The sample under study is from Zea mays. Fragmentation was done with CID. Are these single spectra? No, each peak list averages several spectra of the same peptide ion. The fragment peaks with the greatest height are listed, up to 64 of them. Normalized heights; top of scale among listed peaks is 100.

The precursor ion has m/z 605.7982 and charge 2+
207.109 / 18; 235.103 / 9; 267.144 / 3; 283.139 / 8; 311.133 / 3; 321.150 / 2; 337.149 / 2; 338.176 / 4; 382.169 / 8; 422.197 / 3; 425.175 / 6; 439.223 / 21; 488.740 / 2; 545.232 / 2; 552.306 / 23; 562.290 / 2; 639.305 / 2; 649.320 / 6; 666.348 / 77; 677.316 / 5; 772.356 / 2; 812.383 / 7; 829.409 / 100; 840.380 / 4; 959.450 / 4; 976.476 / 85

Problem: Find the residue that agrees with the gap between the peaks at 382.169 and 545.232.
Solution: A difference of 163.063 is observed; it matches tyrosine (Y), residue mass 163.063.

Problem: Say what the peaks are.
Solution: y2 at 338.176 | y3 at 439.223 | y4 at 552.306 | y5 at 666.348 | y6 at 829.409 | y7 at 976.476 | y7 2+ at 488.740 | b2 at 235.103 | b3 at 382.169 | b4 at 545.232 | b6 at 772.356 | y2-NH3 at 321.150 | y3-NH3 at 422.197 | y5-NH3 at 649.320 | y6-NH3 at 812.383 | y7-NH3 at 959.450 | a2 at 207.109 | int. FY-CO at 283.139 | int. FY at 311.133 | int. FYN at 425.175

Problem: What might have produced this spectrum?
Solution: SFFYNITYR - very strong, 99%

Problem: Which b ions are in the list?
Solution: b2, b3, b4 and b6.

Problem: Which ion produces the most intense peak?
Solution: m/z 829.409 represents y6, namely the last 6 residues (YNITYR), charge 1+.

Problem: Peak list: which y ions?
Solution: y2, y3, y4, y5, y6 and y7.